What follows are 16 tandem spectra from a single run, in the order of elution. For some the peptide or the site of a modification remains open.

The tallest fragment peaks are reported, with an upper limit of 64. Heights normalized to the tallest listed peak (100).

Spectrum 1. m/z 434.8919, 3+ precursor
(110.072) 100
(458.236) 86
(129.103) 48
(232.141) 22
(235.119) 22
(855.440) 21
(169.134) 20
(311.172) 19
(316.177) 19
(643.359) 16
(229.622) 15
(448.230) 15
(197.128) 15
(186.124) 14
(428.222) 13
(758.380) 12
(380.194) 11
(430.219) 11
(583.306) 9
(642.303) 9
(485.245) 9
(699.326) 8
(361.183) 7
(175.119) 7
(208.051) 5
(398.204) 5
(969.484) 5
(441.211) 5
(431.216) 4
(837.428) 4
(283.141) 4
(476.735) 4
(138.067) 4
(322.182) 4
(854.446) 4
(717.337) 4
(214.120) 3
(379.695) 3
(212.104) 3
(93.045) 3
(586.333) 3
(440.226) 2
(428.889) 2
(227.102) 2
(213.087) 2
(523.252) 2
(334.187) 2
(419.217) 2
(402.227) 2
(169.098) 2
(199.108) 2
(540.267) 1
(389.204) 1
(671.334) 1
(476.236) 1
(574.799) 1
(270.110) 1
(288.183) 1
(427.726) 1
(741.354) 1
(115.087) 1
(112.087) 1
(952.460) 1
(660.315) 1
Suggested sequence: HPVNPN(deam)GKPEGR [confident]
Annotation: y1 175.119, y2 232.141, y3 361.183, y4 458.236, y4++ 229.622, y5 586.333, y6 643.359, y6++ 322.182, y7 758.380, y7++ 379.695, y8 855.440, y8++ 428.222, y9 969.484, y9++ 485.245, y11++ 583.306, y11+++ 389.204, b2 235.119, b3 334.187, b4 448.230, b6 660.315, b7 717.337, y4-H2O 440.226, y4-NH3 441.211, y7-NH3 741.354, y8-H2O 837.428, y8-H2O++ 419.217, y9-NH3 952.460, y9-H2O++ 476.236, y9-NH3++ 476.735, y11-NH3++ 574.799, b3-H2O 316.177, b4-H2O 430.219, b6-H2O 642.303, b7-H2O 699.326, parent-H2O+++ 428.889, internal PV-CO 169.134, internal GK 186.124, internal PV 197.128, internal PE-CO 199.108, internal NP 212.104, internal PN(deam) 213.087, internal VN 214.120, internal PE 227.102, internal PN(deam)G 270.110, internal PVN 311.172, internal PN(deam)GK 398.204, internal PVNPN(deam) 523.252, imm(H) 110.072, imm(R-NH3) 112.087

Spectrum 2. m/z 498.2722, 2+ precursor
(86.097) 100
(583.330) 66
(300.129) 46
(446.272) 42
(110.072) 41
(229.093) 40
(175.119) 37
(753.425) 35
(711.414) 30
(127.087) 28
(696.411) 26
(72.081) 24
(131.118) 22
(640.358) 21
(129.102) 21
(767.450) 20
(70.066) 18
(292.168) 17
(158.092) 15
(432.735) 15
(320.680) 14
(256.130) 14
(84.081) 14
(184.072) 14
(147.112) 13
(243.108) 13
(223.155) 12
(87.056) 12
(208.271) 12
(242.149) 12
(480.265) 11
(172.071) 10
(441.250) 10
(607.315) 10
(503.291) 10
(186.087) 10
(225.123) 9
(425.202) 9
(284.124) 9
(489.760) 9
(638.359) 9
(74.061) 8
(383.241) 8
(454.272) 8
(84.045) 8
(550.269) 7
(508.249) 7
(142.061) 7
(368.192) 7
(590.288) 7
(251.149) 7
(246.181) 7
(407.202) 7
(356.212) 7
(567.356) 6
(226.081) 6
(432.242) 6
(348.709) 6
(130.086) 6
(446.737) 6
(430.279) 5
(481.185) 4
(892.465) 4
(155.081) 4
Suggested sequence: (cam)-GNAIHGLTR [probable]
Annotation: y1 175.119, y4 446.272, y5 583.330, y5++ 292.168, y6 696.411, y6++ 348.709, y7 767.450, y8++ 441.250, b2 229.093, b3 300.129, b5 550.269, y1-NH3 158.092, y8-H2O++ 432.242, y8-NH3++ 432.735, a1 87.056, parent-NH3++ 489.760, internal NA 186.087, internal IH-CO 223.155, internal IH 251.149, imm(T) 74.061, imm(L/I) 86.097, imm(H) 110.072

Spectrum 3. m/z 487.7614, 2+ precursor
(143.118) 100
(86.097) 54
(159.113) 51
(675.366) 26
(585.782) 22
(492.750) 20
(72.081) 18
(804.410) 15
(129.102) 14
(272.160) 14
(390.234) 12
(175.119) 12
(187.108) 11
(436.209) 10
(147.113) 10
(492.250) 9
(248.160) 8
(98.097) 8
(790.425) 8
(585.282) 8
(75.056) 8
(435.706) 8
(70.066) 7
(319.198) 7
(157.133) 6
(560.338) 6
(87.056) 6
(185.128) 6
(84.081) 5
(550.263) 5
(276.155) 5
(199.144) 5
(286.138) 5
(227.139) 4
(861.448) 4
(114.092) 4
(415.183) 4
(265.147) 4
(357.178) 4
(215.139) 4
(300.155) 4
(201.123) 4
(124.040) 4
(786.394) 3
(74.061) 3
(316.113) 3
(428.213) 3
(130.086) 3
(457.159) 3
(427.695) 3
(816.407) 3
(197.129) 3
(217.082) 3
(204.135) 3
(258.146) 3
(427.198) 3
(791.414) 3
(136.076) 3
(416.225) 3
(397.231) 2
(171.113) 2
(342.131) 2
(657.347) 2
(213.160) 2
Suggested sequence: (cam)-IEDAVAATK [probable]
Annotation: y1 147.113, y2 248.160, y3 319.198, y4 390.234, y6 560.338, y7 675.366, y8 804.410, b1 171.113, b2 300.155, b3 415.183, b5 585.282, y1-H2O 129.102, y1-NH3 130.086, y4-NH3++ 187.108, y8-H2O 786.394, a1 143.118, a2 272.160, internal DAV 286.138, internal EDA 316.113, internal DAVA 357.178, imm(V) 72.081, imm(T) 74.061, imm(K-NH3) 84.081, imm(L/I) 86.097

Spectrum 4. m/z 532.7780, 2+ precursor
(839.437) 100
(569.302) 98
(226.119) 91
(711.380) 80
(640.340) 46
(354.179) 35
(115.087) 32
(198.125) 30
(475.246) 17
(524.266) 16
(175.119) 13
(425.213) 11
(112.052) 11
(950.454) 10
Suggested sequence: PQQAAPAPER [confident]
Annotation: y1 175.119, y5 569.302, y6 640.340, y7 711.380, y8 839.437, b2 226.119, b3 354.179, b4 425.213, y9-H2O++ 475.246, a2 198.125, parent-NH3++ 524.266

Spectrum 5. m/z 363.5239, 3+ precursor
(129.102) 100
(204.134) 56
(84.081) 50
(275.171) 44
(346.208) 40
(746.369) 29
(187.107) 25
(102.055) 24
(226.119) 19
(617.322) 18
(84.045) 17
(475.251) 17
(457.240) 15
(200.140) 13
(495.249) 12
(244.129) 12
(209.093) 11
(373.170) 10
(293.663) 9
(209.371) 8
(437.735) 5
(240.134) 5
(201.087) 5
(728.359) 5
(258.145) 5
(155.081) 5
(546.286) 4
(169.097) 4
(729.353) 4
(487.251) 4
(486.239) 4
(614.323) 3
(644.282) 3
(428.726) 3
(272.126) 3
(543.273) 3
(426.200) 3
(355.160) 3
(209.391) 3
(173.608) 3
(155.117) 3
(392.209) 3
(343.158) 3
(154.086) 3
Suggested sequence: unidentified

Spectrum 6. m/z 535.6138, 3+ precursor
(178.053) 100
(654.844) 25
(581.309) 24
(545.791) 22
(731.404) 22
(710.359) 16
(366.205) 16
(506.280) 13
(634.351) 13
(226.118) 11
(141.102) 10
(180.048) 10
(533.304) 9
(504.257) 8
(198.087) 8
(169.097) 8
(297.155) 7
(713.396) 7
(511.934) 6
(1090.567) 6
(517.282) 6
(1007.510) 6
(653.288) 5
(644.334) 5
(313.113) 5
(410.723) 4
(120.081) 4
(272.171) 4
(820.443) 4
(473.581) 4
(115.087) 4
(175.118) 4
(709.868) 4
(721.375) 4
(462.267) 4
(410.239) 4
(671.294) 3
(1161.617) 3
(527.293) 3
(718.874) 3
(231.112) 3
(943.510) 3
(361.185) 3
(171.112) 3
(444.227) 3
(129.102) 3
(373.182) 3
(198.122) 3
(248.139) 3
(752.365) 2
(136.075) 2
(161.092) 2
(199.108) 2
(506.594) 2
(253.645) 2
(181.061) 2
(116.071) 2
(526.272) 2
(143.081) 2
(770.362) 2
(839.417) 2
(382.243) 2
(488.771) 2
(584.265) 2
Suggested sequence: APQFAGGGVVH(cam)GPTPR [likely]
Annotation: y1 175.118, y2 272.171, y5 527.293, y6 721.375, y6++ 361.185, y7 820.443, y7++ 410.723, y9++ 488.771, y10++ 517.282, y11 1090.567, y11++ 545.791, y12 1161.617, y12++ 581.309, y13++ 654.844, y14++ 718.874, y15+++ 511.934, b2 169.097, b3 297.155, b4 444.227, y14-H2O++ 709.868, y14-NH3++ 710.359, a2 141.102, imm(F) 120.081

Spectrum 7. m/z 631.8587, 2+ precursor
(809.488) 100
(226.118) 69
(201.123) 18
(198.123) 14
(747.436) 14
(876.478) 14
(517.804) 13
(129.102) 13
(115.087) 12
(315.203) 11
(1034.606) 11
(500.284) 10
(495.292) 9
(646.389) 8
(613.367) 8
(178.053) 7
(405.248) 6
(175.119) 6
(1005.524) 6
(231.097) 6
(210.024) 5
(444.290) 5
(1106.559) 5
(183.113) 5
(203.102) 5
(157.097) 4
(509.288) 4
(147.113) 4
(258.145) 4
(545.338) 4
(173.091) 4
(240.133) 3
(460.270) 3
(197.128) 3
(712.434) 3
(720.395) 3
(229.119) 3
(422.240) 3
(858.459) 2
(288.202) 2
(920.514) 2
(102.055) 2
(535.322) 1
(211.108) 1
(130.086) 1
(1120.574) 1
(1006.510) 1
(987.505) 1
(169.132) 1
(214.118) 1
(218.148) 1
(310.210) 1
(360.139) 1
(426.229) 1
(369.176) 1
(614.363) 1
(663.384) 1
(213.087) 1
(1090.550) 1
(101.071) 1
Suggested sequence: EVPQPVIGQPAK [confident]
Annotation: y1 147.113, y2 218.148, y3 315.203, y5 500.284, y6 613.367, y7 712.434, y8 809.488, y8++ 405.248, y10 1034.606, y10++ 517.804, b2 229.119, y1-H2O 129.102, y1-NH3 130.086, y9-NH3 920.514, y10-NH3++ 509.288, b2-H2O 211.108, a1 102.055, a2 201.123, internal VP-CO 169.132, internal VP 197.128, internal PQ-CO 198.123, internal PQ 226.118, internal VPQP 422.240, internal PVIGQ 495.292, internal PQPVI 535.322, imm(Q) 101.071

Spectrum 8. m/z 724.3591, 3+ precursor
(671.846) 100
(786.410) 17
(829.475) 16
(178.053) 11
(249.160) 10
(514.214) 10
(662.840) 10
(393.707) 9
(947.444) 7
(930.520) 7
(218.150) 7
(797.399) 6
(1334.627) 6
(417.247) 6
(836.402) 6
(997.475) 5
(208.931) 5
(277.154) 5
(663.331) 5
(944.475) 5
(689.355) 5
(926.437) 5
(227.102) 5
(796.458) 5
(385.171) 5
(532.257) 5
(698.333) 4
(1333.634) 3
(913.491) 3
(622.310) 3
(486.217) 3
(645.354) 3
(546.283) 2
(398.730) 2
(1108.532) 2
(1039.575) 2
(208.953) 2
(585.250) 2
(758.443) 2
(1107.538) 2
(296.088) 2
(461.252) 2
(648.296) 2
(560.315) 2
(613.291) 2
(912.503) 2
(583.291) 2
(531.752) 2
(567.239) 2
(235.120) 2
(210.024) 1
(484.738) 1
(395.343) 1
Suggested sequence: LYVDHAHPEYSAPEVTNAR at M+2 [probable]
Annotation: y5 560.315, y6 689.355, y7 786.410, y7++ 393.707, y9 944.475, y10 1107.538, y12 1333.634, b2 277.154, b7 836.402, b9++ 531.752, a2 249.160, internal SAPE 385.171, b9++ isotope 532.257, y10 isotope 1108.532, y12 isotope 1334.627

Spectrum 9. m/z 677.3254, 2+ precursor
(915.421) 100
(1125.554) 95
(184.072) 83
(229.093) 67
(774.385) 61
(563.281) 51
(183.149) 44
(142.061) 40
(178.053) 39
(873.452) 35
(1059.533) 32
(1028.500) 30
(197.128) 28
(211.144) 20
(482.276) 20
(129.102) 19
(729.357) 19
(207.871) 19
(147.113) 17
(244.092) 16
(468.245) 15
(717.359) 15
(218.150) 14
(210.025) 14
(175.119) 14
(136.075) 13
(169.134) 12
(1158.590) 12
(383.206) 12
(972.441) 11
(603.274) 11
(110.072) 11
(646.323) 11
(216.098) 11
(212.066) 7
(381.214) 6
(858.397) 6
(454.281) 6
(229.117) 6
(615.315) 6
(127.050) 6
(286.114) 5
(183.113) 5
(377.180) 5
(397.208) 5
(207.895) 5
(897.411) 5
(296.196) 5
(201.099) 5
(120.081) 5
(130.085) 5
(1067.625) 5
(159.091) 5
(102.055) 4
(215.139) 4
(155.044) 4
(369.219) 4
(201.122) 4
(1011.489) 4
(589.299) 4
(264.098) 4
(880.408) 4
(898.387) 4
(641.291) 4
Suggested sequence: unassigned

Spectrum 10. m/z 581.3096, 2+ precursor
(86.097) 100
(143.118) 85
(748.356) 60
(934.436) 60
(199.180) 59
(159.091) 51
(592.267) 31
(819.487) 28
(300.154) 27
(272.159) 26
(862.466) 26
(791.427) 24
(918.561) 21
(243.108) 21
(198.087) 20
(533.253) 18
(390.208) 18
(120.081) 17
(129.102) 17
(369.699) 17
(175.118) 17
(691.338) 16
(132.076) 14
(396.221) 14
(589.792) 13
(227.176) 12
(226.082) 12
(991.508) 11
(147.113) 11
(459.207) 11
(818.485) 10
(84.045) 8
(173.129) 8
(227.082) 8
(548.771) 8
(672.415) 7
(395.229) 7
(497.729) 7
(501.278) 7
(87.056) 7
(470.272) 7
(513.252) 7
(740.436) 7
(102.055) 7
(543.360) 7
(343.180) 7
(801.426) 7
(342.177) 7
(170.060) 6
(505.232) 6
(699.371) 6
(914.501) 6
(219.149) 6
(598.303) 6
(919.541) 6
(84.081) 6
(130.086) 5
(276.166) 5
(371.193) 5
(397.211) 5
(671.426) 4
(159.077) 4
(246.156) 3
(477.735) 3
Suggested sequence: LIWGVSDNTR at M+1 [confident]
Annotation: y1 175.118, y2 276.166, y3 390.208, y4 505.232, y5 592.267, y6 691.338, y7 748.356, y8 934.436, b2 227.176, b4 470.272, y8-NH3++ 459.207, a2 199.180, imm(L/I) 86.097, imm(N) 87.056, imm(W) 159.091

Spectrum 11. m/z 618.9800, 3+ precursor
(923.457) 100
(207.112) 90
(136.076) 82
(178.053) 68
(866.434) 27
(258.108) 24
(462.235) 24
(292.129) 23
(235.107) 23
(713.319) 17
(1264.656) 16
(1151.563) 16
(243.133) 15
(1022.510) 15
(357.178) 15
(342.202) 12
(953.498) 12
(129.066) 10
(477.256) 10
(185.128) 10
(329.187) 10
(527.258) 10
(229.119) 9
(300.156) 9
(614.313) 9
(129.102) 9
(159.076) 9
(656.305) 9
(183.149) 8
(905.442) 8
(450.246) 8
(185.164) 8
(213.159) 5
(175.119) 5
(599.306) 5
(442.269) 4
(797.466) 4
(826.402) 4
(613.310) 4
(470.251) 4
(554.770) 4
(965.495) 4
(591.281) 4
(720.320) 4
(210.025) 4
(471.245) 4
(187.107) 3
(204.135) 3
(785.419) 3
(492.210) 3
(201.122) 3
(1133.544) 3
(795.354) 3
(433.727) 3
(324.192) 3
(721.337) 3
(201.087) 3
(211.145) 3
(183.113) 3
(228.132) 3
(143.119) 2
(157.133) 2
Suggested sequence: AYGAEVIEVPIGEH(cam)EGK [possible]; alternatively AYGAEVIEVPIGEHE(cam)GK [unlikely]
Annotation under the best match: y2 204.135, y4 527.258, y5 656.305, y6 713.319, y7 826.402, y8 923.457, y8++ 462.235, y9 1022.510, y10 1151.563, y11 1264.656, b2 235.107, b3 292.129, b5 492.210, b6 591.281, y1-H2O 129.102, y2-NH3 187.107, y8-H2O 905.442, y10-H2O 1133.544, a2 207.112, parent-NH3+++ 613.310, internal GA 129.066, internal PI-CO 183.149, internal VI-CO 185.164, internal AE 201.087, internal EV-CO 201.122, internal PI 211.145, internal VI 213.159, internal EV 229.119, internal IE 243.133, internal GAE 258.108, internal AEV 300.156, internal EVI-H2O 324.192, internal EVI 342.202, internal GAEV 357.178, internal EVIE 471.245, imm(Y) 136.076

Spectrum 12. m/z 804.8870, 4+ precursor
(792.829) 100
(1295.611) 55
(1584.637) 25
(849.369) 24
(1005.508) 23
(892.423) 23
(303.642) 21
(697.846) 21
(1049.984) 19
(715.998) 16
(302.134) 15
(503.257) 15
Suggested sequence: VNSHAAPSQLLTEAVIPGDHSNDNASEQGEK at M+1 [possible]
Annotation: y15 1584.637, y15++ 792.829, y16++ 849.369, b9 892.423, b10 1005.508, b10++ 503.257, internal TEA 302.134

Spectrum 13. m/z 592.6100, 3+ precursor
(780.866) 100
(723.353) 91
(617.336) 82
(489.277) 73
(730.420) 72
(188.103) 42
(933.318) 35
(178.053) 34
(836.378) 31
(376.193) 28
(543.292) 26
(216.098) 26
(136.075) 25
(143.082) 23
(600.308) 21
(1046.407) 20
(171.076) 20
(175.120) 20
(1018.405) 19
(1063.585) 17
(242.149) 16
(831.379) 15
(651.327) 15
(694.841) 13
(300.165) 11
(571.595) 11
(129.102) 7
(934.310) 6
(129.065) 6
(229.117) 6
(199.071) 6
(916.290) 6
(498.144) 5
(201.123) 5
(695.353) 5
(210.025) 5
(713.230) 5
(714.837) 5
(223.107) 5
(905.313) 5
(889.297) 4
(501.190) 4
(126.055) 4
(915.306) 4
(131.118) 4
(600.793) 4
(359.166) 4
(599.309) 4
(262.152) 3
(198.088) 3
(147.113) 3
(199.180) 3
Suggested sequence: NTDGSTDYGILQINSR plus a sodium ion in place of a proton (+21.982 Da), site not determined [probable]
Annotation: y1 175.120, y2 262.152, y3 376.193, y4 489.277, y5 617.336, y6 730.420, y9 1063.585, y11++ 651.327, y12++ 694.841, y13++ 723.353, y14++ 780.866, b2 216.098, b7 713.230, b9 933.318, b10 1046.407, y3-NH3 359.166, y5-NH3 600.308, y5-H2O++ 300.165, y13-NH3++ 714.837, b2-H2O 198.088, b2-NH3 199.071, b9-H2O 915.306, b9-NH3 916.290, a2 188.103, a10 1018.405, internal LQ 242.149, imm(Y) 136.075

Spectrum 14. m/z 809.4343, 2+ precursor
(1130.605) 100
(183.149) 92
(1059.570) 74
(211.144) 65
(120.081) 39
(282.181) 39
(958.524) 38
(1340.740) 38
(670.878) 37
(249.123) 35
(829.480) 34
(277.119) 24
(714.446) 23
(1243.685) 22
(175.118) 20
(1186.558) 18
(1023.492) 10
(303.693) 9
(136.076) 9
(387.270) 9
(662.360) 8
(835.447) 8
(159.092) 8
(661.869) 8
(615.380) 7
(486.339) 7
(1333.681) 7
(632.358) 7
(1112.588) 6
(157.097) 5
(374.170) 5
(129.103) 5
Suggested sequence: FEPLATEDVEVLVR at M+1 [confident]
Annotation: y1 175.118, y3 387.270, y4 486.339, y5 615.380, y6 714.446, y7 829.480, y8 958.524, y9 1059.570, y10 1130.605, y11 1243.685, y12 1340.740, y12++ 670.878, b2 277.119, b3 374.170, y10-H2O 1112.588, y12-H2O++ 661.869, y12-NH3++ 662.360, a2 249.123, internal PL-CO 183.149, internal PL 211.144, internal PLA 282.181, imm(F) 120.081

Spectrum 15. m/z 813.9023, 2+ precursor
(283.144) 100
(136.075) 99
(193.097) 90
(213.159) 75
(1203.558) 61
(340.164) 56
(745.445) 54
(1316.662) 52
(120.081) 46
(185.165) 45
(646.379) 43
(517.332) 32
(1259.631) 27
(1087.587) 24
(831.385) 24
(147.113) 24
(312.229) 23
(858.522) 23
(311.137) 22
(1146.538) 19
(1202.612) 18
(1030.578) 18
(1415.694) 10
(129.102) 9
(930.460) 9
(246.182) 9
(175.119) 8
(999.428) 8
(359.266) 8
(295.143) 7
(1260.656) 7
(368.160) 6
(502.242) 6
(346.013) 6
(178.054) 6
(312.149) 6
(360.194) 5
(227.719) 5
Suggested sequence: YFNDGD(cam)IVEGTIVK [likely]; alternatively YFND(cam)GDIVEGTIVK [unlikely]
Annotation under the best match: y1 147.113, y2 246.182, y3 359.266, y5 517.332, y6 646.379, y7 745.445, y8 858.522, y9 1030.578, y10 1087.587, y11 1202.612, y12 1316.662, b2 311.137, y1-H2O 129.102, a2 283.144, internal IV-CO 185.165, internal IV 213.159, imm(F) 120.081, imm(Y) 136.075

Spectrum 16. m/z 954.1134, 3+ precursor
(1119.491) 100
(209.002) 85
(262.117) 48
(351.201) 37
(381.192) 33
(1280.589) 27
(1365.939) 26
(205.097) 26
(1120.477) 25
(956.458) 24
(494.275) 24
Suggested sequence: GFGFITPDNGGGDVFVHYSEIQGN(deam)GFK [possible]
Annotation: y3 351.201, y11 1280.589, y18++ 956.458, y21++ 1119.491, b2 205.097, b3 262.117

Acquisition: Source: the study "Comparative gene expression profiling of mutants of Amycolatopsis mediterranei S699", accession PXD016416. The biological material was derived from Amycolatopsis mediterranei S699. Proteome profiling compares wild type Amycolatopsis mediterranei S699 with the mutant DCO#34, which produces 24-desmethylrifamycin B, at 42 h and 96 h of growth to study how rifamycin and its analog are made. A strain that does not produce the analog serves as negative control. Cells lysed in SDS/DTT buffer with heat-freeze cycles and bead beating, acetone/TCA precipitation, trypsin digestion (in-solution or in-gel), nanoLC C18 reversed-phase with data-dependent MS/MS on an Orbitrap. Sample details: material: cells. Proteins were proteolysed with trypsin. These spectra were measured on Q Exactive.